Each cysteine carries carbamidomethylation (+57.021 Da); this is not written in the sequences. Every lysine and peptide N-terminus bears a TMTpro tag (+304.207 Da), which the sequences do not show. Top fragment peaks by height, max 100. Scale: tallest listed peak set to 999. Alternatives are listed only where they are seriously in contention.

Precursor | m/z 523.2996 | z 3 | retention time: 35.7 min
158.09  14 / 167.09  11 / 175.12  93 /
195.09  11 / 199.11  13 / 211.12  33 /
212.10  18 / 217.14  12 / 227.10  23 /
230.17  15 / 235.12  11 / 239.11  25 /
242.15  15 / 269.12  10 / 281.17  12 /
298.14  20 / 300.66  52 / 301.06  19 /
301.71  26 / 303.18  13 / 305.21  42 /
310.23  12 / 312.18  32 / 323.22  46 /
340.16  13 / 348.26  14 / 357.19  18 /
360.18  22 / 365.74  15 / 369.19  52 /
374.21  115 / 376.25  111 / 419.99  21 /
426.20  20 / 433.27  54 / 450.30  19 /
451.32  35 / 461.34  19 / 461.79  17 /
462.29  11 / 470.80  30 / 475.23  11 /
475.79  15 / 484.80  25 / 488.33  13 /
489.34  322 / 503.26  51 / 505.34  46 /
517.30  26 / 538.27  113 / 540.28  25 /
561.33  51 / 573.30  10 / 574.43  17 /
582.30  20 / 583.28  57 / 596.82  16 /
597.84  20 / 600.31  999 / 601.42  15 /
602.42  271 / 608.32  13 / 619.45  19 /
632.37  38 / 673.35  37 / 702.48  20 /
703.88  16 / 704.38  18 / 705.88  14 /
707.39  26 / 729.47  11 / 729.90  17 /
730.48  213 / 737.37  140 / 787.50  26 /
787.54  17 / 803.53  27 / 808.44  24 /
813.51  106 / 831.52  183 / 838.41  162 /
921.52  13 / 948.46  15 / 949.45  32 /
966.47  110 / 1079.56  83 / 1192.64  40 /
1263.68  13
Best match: ALLQTHPEAQR (high, 99%)
Modified residues: only the fixed ones
Formula: C62[13C]7H115N19[15N]2O20
Calculated mass: 1566.8803 Da
Matched intensity: 79%
Cleavages seen: 10 of 10
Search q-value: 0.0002
Protein match: FLYWCH family member 2 (FLYWCH2, Q96CP2)
Location: 79-89
Order not fixed by the main ion series: none
Matched peaks:
y1	175.12
y2	303.18
y3	374.21
y4	503.26
y5	600.31
y5 2+	300.66
y6	737.37
y6 2+	369.19
y7	838.41
y8	966.47
y9	1079.56
y9 2+	540.28
y10	1192.64
y10 2+	596.82
b1	376.25
b2	489.34
b3	602.42
b4	730.48
b5	831.52
b6 2+	484.80
b8 2+	597.84
y1-NH3	158.09
y3-NH3	357.19
y5-H2O	582.30
y5-NH3	583.28
y6-H2O 2+	360.18
y8-H2O	948.46
y8-NH3	949.45
y8-NH3 2+	475.23
b5-H2O	813.51
b6-H2O 2+	475.79
a1	348.26
a2	461.34
a3	574.43
a4	702.48
a5	803.53
prec-H2O 3+	517.30
internal PE-CO	199.11
internal TH-CO	211.12
internal PE	227.10
internal HP	235.12
internal TH	239.11
internal LQ	242.15
internal PEA	298.14
internal PEAQ	426.20
tag ion	305.21

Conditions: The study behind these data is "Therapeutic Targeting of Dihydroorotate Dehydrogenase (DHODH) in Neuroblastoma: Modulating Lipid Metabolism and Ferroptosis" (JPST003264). The sample comes from Homo sapiens. Enzyme used for proteolysis: trypsin. Precursors were fragmented using HCD; instrument: Orbitrap Fusion Lumos.